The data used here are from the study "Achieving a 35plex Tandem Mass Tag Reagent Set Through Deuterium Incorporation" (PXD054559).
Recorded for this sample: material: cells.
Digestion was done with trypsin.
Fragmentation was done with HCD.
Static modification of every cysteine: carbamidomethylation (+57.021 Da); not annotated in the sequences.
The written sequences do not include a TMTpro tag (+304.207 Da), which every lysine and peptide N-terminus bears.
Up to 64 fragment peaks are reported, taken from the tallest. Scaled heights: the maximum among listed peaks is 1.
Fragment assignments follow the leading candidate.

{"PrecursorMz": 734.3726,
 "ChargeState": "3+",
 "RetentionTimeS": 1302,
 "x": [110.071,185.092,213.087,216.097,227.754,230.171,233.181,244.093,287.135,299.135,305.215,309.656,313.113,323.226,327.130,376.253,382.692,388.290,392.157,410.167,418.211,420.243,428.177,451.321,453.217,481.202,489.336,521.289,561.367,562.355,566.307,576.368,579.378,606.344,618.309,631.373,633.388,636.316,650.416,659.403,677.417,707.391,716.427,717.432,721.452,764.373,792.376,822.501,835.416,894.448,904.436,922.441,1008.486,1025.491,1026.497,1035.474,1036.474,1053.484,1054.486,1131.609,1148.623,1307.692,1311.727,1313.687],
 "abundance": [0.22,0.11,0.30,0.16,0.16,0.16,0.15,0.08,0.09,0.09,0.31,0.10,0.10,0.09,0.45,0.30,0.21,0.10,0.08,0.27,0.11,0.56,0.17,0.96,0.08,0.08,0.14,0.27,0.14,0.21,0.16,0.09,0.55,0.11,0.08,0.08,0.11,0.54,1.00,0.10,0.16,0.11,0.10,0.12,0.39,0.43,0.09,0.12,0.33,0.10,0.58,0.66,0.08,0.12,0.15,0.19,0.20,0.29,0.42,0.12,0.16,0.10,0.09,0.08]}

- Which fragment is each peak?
  y1 451.321, y2 579.378, y3 650.416, y4 721.452, y5 822.501, y8 1148.623, b1 420.243, b2 521.289, b3 636.316, b4 764.373, b5 835.416, b6 922.441, b7 1053.484, y2-H2O 561.367, y2-NH3 562.355, y3-NH3 633.388, y8-NH3²⁺ 566.307, b3-H2O 618.309, b6-H2O 904.436, b7-H2O 1035.474, a6 894.448, a7 1025.491, internal-PD-CO 185.092, internal-PD 213.087, internal-NT 216.097, internal-DQ 244.093, internal-QAS 287.135, internal-PDN 327.130, internal-PDNT 428.177, tag ion 305.215, a7 isotope 1026.497, b7-H2O isotope 1036.474

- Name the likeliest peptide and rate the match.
  N(+0.98)TDQASMPDNTAAQK
How sure: confident, 99%

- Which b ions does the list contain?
  b1, b2, b3, b4, b5, b6 and b7.